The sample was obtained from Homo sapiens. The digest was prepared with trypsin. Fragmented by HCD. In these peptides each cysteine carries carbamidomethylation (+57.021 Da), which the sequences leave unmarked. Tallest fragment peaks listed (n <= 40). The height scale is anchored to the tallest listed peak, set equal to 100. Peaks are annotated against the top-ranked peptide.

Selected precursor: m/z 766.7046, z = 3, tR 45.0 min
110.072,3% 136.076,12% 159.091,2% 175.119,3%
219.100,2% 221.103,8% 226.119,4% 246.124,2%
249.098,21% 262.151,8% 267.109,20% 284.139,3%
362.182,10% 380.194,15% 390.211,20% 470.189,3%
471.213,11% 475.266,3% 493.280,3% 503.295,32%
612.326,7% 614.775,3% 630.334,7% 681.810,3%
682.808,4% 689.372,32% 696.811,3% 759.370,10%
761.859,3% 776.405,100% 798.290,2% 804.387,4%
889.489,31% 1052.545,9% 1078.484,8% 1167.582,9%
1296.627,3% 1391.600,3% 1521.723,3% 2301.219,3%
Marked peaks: 175.119: y1; 262.151: y2; 390.211: y3; 503.295: y4; 689.372: y5; 776.405: y6; 889.489: y7; 1052.545: y8; 1167.582: y9; 1296.627: y10; 1521.723: y12; 267.109: b2; 380.194: b3; 493.280: b4; 630.334: b5; 761.859: b12^2+; 249.098: b2-18; 362.182: b3-18; 475.266: b4-18; 612.326: b5-18; 759.370: b6-18; 614.775: b10-18^2+; 1391.600: b11-18; 226.119: int PQ; 470.189: int PQED; 110.072: immonium H; 136.076: immonium Y; 159.091: immonium W
Peptide call: EHIIHM[+15.9949]PQEDYISWLQSR
P(correct): 99%
PTMs: oxidation on M6; Formula: C102H152N28O31S; Calculated monoisotopic mass: 2297.0899 Da; Precursor mass error: +0.9 ppm; Explained intensity: 88%; Bonds covered: 15 of 17; Protein match: Coiled-coil domain-containing protein 60 (CCDC60, Q8IWA6); Protein positions: 521-538; Organism: Homo sapiens; Observed mass: 2297.092 Da; Stretches of unproven order: E1-H2, P7-Q8